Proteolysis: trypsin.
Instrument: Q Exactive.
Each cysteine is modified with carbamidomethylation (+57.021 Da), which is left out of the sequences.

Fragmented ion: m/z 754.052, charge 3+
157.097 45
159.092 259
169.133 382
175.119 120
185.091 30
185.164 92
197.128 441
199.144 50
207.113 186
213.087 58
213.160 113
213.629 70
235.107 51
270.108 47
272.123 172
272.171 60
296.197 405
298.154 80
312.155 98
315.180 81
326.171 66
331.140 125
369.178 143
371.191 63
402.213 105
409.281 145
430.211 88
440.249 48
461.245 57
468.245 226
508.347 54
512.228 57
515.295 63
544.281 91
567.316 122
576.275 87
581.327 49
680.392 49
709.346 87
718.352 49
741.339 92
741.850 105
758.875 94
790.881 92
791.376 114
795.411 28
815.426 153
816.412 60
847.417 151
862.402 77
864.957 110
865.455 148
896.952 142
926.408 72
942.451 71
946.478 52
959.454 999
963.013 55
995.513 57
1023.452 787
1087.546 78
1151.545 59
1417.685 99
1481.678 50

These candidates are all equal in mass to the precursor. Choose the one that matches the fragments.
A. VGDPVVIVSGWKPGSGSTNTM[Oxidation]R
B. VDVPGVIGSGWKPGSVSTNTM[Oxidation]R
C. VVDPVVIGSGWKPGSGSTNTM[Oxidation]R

Candidate A. Number of matched b and y ions: 18 for A, 7 for B and 9 for C.

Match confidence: secure, 99%
Peak assignments: y10-CH4SO (959.454); y10 (1023.452); int PVV (296.197); imm. W (159.092); b5 (468.245); b3 (272.123); y16++ (847.417); y17-CH4SO++ iso1 (865.455); int PVVI (409.281); b4 (369.178); y17++ (896.952); int SGW (331.140); b6 (567.316); y1 (175.119); y15++ iso1 (791.376); y17-CH4SO++ (864.957); y14-CH4SO (1417.685); int DPV (312.155); y15-CH4SO++ (758.875); y15++ (790.881); y14++ (741.339); y11-CH4SO++ (544.281); y11++ (576.275); y14-CH4SO++ (709.346); y11-CH4SO (1087.546); y9-CH4SO (862.402); y9 (926.408); y11 (1151.545); y10++ (512.228); int PVVIV (508.347); y18++ (946.478); y14 (1481.678); b7 (680.392); a5 (440.249); int GDP (270.108); b2 (157.097)